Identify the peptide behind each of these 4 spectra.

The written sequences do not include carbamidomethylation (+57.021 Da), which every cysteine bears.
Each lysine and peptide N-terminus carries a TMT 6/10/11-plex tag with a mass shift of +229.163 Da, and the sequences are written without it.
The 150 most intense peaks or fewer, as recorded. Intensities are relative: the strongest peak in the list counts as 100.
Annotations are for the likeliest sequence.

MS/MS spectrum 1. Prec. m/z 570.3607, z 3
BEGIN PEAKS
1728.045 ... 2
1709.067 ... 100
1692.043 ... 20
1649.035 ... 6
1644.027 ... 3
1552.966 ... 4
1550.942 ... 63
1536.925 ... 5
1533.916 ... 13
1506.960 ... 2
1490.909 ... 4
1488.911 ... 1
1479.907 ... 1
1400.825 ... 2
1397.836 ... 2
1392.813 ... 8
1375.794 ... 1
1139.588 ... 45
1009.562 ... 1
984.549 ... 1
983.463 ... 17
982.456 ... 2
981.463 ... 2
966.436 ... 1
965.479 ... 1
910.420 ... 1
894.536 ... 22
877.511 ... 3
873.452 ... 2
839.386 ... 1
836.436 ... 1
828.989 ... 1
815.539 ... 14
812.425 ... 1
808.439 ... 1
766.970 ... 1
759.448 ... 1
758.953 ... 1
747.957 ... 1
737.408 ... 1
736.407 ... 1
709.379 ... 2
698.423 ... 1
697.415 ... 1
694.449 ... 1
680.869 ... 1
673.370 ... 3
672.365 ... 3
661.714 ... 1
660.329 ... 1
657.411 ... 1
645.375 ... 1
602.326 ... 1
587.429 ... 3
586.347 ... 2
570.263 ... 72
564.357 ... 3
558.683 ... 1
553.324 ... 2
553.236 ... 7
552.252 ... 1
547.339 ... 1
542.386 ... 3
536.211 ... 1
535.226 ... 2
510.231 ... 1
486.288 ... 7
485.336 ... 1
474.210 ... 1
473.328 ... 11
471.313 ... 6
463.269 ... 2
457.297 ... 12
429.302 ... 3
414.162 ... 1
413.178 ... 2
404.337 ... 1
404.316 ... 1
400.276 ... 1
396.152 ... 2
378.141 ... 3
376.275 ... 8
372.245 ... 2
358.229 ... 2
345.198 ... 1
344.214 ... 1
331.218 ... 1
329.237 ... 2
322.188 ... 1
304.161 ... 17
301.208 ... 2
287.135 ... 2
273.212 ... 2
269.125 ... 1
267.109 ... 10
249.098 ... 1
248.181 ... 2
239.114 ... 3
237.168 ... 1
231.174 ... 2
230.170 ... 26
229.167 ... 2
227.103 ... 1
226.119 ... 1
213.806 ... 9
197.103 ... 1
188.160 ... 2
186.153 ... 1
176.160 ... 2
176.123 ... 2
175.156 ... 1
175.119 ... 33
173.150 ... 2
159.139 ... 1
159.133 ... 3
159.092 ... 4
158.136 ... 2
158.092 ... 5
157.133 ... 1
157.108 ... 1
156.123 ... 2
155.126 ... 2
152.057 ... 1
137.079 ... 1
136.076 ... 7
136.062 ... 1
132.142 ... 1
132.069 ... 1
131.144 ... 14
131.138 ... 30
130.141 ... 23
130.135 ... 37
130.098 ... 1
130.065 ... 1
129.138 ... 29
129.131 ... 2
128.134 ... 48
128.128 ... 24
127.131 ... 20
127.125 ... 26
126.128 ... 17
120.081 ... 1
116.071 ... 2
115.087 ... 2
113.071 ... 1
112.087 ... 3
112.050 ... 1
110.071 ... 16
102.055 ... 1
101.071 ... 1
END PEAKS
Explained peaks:
| m/z | ion |
|---|---|
| 112.087 | immonium R-17 |
| 120.081 | immonium F |
| 126.128 | reporter |
| 127.125 | reporter |
| 127.131 | reporter |
| 128.128 | reporter |
| 128.134 | reporter |
| 129.131 | reporter |
| 129.138 | reporter |
| 130.135 | reporter |
| 130.141 | reporter |
| 131.138 | reporter |
| 131.144 | reporter |
| 132.142 | reporter M+1 |
| 157.108 | y1-18 |
| 158.092 | y1-17 |
| 175.119 | y1 |
| 176.123 | y1 M+1 |
| 230.170 | whole tag |
| 231.174 | whole tag M+1 |
| 322.188 | y2 |
| 564.357 | prec-18(3+) |
| 587.429 | b1 |
| 694.449 | b6(2+) |
| 815.539 | b3 |
| 877.511 | y5-17 |
| 894.536 | y5 |
| 1009.562 | y6 |
| 1709.067 | prec |
Best candidate: KLDNTKFR (0.90)
Modified residues: only the fixed ones; Calculated mass: 1708.0604 Da; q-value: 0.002; Taxon: Homo sapiens

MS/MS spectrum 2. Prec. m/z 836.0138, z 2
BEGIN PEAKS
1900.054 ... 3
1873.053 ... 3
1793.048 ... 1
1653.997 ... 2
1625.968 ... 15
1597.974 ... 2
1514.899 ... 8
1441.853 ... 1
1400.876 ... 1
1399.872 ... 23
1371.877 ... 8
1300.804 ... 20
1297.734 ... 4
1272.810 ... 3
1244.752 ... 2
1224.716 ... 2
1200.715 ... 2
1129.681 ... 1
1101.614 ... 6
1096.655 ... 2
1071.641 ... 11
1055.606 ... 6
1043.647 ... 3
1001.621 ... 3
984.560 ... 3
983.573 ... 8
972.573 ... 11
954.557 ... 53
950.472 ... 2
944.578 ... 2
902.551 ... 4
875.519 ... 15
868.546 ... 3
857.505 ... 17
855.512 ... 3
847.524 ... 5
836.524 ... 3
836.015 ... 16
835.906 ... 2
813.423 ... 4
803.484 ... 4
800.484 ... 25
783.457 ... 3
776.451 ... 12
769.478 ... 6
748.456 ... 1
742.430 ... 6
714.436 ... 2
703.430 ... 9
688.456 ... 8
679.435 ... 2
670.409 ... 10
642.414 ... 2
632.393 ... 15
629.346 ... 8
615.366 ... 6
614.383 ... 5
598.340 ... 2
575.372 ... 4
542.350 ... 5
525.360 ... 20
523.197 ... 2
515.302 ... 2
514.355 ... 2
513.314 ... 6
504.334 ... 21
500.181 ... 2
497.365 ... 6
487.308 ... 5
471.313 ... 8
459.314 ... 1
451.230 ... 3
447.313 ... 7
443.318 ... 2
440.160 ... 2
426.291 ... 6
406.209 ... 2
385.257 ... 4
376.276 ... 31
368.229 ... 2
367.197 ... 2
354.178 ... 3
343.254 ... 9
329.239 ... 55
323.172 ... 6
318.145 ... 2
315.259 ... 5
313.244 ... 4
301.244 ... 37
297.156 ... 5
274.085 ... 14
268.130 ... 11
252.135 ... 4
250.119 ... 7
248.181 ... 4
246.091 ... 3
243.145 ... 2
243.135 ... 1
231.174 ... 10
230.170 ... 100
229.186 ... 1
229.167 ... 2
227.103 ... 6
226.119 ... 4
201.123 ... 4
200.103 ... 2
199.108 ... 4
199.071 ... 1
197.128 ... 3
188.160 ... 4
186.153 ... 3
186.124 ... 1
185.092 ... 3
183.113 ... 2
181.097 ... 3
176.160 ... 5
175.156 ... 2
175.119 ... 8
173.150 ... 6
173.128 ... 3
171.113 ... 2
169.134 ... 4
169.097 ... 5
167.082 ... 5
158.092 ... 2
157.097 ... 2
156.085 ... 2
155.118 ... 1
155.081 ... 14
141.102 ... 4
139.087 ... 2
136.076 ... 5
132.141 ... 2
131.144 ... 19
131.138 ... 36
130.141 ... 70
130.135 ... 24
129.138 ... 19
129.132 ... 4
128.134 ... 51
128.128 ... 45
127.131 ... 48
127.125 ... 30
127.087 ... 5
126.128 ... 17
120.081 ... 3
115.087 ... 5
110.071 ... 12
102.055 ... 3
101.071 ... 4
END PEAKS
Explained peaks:
| m/z | ion |
|---|---|
| 101.071 | immonium Q |
| 126.128 | reporter |
| 127.125 | reporter |
| 127.131 | reporter |
| 128.128 | reporter |
| 128.134 | reporter |
| 129.132 | reporter |
| 129.138 | reporter |
| 130.135 | reporter |
| 130.141 | reporter |
| 131.138 | reporter |
| 131.144 | reporter |
| 132.141 | reporter M+1 |
| 230.170 | whole tag |
| 231.174 | whole tag M+1 |
| 315.259 | a1 |
| 343.254 | b1 |
| 376.276 | y1 |
| 443.318 | a2 |
| 447.313 | y2 |
| 471.313 | b2 |
| 514.355 | a3 |
| 542.350 | b3 |
| 575.372 | y3 |
| 642.414 | a4 |
| 670.409 | b4 |
| 688.456 | y4 |
| 769.478 | b5 |
| 803.484 | y5 |
| 836.015 | prec(2+) |
| 836.524 | prec(2+) M+1 |
| 868.546 | b6 |
| 902.551 | y6 |
| 983.573 | b7 |
| 1001.621 | y7 |
| 1096.655 | b8 |
| 1129.681 | y8 |
| 1200.715 | y9 |
| 1224.716 | b9 |
Best candidate: LQAQVVDLQAK (0.90)
Modified residues: only the fixed ones; Calculated mass: 1670.0133 Da; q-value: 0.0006; Taxon: Homo sapiens

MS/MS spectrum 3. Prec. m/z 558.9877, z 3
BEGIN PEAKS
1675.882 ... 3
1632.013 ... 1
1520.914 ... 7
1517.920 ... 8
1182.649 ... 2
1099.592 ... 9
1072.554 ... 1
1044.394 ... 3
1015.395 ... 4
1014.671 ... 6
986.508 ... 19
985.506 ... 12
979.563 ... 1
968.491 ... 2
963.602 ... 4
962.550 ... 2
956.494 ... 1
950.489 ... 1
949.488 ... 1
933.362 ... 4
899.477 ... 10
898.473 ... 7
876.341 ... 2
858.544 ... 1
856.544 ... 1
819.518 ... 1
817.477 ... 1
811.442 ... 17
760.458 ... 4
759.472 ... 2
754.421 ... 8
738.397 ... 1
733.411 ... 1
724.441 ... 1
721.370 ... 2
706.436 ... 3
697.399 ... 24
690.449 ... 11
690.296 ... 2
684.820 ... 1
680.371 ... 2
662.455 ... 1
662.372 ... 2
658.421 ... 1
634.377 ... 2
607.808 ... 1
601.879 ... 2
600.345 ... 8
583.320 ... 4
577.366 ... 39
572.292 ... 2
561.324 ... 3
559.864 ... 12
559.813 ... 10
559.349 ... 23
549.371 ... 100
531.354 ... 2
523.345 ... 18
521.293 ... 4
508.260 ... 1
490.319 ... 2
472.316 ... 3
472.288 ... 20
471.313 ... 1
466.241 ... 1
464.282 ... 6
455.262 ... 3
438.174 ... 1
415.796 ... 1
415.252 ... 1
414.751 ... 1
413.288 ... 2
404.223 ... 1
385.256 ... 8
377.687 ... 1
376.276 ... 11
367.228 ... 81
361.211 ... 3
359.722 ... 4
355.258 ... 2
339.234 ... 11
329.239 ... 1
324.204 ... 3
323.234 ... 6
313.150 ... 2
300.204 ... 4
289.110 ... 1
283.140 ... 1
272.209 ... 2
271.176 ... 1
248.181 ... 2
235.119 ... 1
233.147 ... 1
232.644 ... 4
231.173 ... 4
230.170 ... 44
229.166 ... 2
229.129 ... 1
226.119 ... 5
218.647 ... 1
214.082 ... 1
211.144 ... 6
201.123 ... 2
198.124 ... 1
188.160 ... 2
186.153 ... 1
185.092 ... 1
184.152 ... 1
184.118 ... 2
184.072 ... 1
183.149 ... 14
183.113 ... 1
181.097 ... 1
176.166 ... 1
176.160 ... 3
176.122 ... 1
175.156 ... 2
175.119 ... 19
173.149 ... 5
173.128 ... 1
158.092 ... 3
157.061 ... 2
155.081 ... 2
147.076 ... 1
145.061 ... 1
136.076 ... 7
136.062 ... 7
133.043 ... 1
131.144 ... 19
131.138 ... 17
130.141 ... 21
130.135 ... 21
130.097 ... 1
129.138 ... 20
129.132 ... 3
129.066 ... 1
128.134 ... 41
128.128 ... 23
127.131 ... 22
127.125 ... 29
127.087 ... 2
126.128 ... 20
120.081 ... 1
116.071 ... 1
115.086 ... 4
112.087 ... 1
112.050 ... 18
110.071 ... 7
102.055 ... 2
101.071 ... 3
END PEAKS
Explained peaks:
| m/z | ion |
|---|---|
| 101.071 | immonium Q |
| 110.071 | immonium H |
| 112.087 | immonium R-17 |
| 126.128 | reporter |
| 127.087 | internal GP-28 |
| 127.125 | reporter |
| 127.131 | reporter |
| 128.128 | reporter |
| 128.134 | reporter |
| 129.132 | reporter |
| 129.138 | reporter |
| 130.135 | reporter |
| 130.141 | reporter |
| 131.138 | reporter |
| 131.144 | reporter |
| 145.061 | internal SG |
| 155.081 | internal GP |
| 158.092 | y1-17 |
| 173.128 | internal LS-28 |
| 175.119 | y1 |
| 176.122 | y1 M+1 |
| 183.113 | internal LS-18 |
| 183.149 | internal PL-28 |
| 184.118 | b1(2+) |
| 184.152 | internal PL-28 M+1 |
| 185.092 | internal SP |
| 198.124 | internal PQ-28 |
| 201.123 | internal LS |
| 211.144 | internal PL |
| 226.119 | internal PQ |
| 230.170 | whole tag |
| 231.173 | whole tag M+1 |
| 232.644 | b2(2+) |
| 233.147 | b2(2+) M+1 |
| 271.176 | y2-17 |
| 283.140 | internal GPQ |
| 313.150 | internal PQS |
| 339.234 | a1 |
| 367.228 | b1 |
| 385.256 | y3 |
| 455.262 | y4-17 |
| 464.282 | b2 |
| 472.288 | y4 |
| 549.371 | a3 |
| 577.366 | b3 |
| 583.320 | y5-17 |
| 600.345 | y5 |
| 662.455 | a4 |
| 680.371 | y6-17 |
| 690.449 | b4 |
| 697.399 | y6 |
| 754.421 | y7 |
| 759.472 | b5-18 |
| 811.442 | y8 |
| 898.473 | y9 |
| 985.506 | y10 |
Best candidate: HPLLSSGGPQSPLR (0.99)
Modified residues: only the fixed ones; Calculated mass: 1673.9416 Da; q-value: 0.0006; Taxon: Homo sapiens

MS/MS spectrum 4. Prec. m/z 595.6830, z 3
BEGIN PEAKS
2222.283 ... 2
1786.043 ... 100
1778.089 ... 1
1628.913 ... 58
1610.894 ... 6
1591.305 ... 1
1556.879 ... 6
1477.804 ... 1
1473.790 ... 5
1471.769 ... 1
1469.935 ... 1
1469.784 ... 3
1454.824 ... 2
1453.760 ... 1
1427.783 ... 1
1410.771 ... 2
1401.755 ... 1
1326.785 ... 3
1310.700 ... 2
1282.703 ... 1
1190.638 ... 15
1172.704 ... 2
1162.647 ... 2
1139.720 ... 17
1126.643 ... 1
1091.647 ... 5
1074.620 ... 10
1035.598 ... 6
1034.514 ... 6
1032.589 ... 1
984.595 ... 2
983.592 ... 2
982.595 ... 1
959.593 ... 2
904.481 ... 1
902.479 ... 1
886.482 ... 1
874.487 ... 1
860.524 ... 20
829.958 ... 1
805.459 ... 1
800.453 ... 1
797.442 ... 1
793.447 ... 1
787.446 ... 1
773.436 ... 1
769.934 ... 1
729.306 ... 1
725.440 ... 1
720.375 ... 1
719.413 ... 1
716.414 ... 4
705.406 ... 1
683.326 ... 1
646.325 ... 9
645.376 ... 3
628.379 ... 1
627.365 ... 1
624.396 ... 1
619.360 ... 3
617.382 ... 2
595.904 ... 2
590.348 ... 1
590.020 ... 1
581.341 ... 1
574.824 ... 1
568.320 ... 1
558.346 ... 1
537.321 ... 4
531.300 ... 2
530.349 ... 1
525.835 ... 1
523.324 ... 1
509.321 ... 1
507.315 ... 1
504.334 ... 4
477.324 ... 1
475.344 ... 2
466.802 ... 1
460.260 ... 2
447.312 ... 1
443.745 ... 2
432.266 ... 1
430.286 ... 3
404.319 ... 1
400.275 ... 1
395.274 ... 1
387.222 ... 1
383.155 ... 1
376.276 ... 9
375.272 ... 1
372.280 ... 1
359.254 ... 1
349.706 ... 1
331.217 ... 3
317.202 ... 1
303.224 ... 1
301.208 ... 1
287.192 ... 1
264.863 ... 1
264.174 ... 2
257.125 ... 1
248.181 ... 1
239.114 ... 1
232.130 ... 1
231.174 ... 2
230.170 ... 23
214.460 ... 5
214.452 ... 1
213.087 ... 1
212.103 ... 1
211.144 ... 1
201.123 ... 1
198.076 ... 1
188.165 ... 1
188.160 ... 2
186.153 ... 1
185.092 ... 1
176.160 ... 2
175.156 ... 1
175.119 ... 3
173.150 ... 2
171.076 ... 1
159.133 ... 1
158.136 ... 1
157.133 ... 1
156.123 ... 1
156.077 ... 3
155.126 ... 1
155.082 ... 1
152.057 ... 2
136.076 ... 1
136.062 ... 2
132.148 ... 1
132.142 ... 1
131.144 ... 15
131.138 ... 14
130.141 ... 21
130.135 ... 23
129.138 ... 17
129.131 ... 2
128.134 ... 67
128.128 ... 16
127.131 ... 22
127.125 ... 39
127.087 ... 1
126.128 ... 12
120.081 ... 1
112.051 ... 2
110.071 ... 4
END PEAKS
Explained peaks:
| m/z | ion |
|---|---|
| 126.128 | reporter |
| 127.125 | reporter |
| 127.131 | reporter |
| 128.128 | reporter |
| 128.134 | reporter |
| 129.131 | reporter |
| 129.138 | reporter |
| 130.135 | reporter |
| 130.141 | reporter |
| 131.138 | reporter |
| 131.144 | reporter |
| 132.142 | reporter M+1 |
| 132.148 | reporter M+1 |
| 136.076 | immonium Y |
| 230.170 | whole tag |
| 231.174 | whole tag M+1 |
| 303.224 | a1 |
| 331.217 | b1 |
| 359.254 | y1-17 |
| 376.276 | y1 |
| 432.266 | a2 |
| 460.260 | b2 |
| 475.344 | y2 |
| 531.300 | b3 |
| 619.360 | y7-17(2+) |
| 646.325 | b4 |
| 725.440 | y4 |
| 1139.720 | y6 |
| 1282.703 | a8 |
| 1310.700 | b8 |
| 1454.824 | y9 |
Best candidate: TEADGKSYVK (0.90)
Modified residues: only the fixed ones; Calculated mass: 1784.0288 Da; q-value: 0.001; Taxon: Homo sapiens

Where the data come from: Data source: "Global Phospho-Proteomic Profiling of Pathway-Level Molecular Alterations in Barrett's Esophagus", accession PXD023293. Sampled organism(s): Homo sapiens. The digestion used trypsin. Spectrometer: Q Exactive HF-X. Note that fragments of known charge are reported as if singly charged.